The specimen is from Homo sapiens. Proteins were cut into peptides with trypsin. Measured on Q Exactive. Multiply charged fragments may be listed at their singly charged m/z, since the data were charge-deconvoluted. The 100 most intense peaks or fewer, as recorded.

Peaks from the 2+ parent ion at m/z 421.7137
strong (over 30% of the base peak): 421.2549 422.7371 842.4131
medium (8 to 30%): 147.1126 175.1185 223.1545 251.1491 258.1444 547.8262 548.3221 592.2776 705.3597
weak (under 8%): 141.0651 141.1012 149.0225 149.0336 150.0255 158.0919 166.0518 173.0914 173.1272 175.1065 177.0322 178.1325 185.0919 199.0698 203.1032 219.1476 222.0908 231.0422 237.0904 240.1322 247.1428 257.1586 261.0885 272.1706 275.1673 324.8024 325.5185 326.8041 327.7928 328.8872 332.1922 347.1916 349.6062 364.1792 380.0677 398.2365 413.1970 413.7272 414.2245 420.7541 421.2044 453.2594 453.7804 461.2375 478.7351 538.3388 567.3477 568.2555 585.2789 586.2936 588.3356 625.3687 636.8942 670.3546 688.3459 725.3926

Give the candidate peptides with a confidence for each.
HLMEGQK
Confidence: very high, 99%

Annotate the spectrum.
- y1, 147.1126
- y2, 275.1673
- y3, 332.1922
- y4, 461.2375
- y5, 592.2776
- y6, 705.3597
- b2, 251.1491
- b5, 568.2555
- y2-H2O, 257.1586
- y2-NH3, 258.1444
- y6-NH3, 688.3459
- b3-H2O, 364.1792
- a2, 223.1545
- precursor-NH3 2+, 413.1970
- precursor, 842.4131

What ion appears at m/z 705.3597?
That's y6 at m/z 705.3597, in other words the last 6 residues (LMEGQK), charge 1+.

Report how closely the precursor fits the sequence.
Compared with the calculated m/z (421.7131), the error amounts to +1.5 ppm.

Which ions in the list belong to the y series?
y1, y2, y3, y4, y5 and y6.

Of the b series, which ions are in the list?
b2 and b5.